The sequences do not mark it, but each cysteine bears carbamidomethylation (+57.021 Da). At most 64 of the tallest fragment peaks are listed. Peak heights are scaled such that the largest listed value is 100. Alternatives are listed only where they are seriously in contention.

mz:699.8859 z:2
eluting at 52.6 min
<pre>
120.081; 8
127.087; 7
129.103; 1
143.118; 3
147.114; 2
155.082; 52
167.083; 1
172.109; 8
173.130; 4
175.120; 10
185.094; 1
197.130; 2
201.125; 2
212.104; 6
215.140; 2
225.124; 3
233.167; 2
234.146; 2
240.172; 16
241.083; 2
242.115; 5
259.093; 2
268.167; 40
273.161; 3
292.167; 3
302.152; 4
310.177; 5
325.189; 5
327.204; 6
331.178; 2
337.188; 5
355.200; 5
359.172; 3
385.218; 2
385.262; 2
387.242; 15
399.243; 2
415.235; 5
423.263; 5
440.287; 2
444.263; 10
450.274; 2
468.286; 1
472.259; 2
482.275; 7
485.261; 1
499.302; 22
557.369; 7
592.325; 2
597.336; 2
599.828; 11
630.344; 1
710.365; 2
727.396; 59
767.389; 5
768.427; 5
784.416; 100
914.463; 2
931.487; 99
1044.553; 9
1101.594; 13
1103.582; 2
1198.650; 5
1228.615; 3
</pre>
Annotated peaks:
  120.081 F immonium
  127.087 internal PG-CO
  155.082 internal PG
  167.083 internal SP-H2O
  173.130 a2
  175.120 y1
  185.094 internal SP
  201.125 b2
  212.104 internal PN
  242.115 internal SPG
  268.167 internal PGI
  302.152 internal FGP
  325.189 internal PNL
  327.204 a4
  337.188 b4-H2O
  355.200 b4
  385.218 y3-NH3
  415.235 internal PGIF
  440.287 a5
  450.274 b5-H2O
  468.286 b5
  472.259 internal PGIFG
  482.275 y4-NH3
  499.302 y4
  599.828 y11++
  630.344 y5
  710.365 y6-NH3
  727.396 y6
  767.389 y7-NH3
  784.416 y7
  914.463 y8-NH3
  931.487 y8
  1101.594 y10
  1198.650 y11
Plausible peptides:
1. LSPGIFGPMPNLR (99%)
PTMs: none; Cleavages seen: 9 of 12; Source protein: Leucine-rich repeat-containing protein 15 (LRRC15, Q8TF66); Residues: 284-296; Species: Homo sapiens; Observed mass: 1397.757 Da; Order not fixed by the main ion series: L1-S2, P10-L12

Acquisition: The material is from Homo sapiens. Precursors were fragmented using HCD.